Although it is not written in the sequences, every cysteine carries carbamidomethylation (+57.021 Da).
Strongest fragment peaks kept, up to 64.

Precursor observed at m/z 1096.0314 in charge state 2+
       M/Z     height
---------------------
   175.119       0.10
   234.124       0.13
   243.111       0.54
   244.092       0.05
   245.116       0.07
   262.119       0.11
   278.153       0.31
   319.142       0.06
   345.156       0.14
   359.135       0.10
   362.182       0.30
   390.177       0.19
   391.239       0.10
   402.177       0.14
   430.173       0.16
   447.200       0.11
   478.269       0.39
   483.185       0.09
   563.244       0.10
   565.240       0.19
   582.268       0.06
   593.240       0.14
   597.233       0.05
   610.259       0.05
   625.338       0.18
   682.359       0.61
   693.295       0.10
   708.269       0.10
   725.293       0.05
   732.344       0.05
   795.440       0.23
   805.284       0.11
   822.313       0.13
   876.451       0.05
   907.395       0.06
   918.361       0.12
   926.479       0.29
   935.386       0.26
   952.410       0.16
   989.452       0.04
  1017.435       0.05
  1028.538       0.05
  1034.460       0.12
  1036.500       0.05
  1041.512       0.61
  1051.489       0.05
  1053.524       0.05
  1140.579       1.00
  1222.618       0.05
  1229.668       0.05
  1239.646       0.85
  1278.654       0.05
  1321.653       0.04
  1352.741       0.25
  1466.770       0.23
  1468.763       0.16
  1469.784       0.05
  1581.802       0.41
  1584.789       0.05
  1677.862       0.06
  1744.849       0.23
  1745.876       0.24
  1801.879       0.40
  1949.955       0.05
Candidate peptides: {"GANFGYDNLVVDMLGFSIMK": "99%"}
Mass error: -0.3 ppm
Share of listed intensity explained: 79%
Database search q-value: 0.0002
Protein: 2-dehydro-3-deoxyphosphooctonate aldolase (kdsA, Q8XDE7)
Protein positions: 169-188
Species: Escherichia coli
Residues whose order the peaks leave open: G1-N3, M19-K20
Fragment annotation: {"1140.579": "y10", "1239.646": "y11", "682.359": "y6", "1041.512": "y9", "243.111": "b3", "1581.802": "y14", "1801.879": "y16", "478.269": "y4", "278.153": "y2", "362.182": "a4", "926.479": "y8", "935.386": "b9-NH3", "1352.741": "y12", "1744.849": "y15", "795.440": "y7", "1466.770": "y13", "390.177": "b4", "625.338": "y5", "952.410": "b9", "430.173": "b5-NH3", "593.240": "b6-NH3", "234.124": "int(NF-CO)", "822.313": "b8-NH3", "1034.460": "b10-NH3", "447.200": "b5", "262.119": "int(NF)", "708.269": "b7-NH3", "391.239": "y3", "483.185": "int(FGYD)", "582.268": "a6", "319.142": "int(NFG)", "610.259": "b6", "1051.489": "b10", "1222.618": "y11-NH3", "725.293": "b7"}

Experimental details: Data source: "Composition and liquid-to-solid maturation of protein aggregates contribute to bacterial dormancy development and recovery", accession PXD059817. The sample analysed here came from Escherichia coli. Cells lysed by homogenizer and sonication; aggregate pellet washed with Triton X-100/deoxycholate, solubilized in 8 M urea, reduced, alkylated, trypsin digested, C18 cleaned; nano-LC C18 reverse phase, Q Exactive HF positive mode DDA top 10. Sample details: material: cells; extract: insoluble protein aggregates (detergent-washed pellet). Proteolysis was carried out with trypsin. Note that the instrument was Q Exactive HF.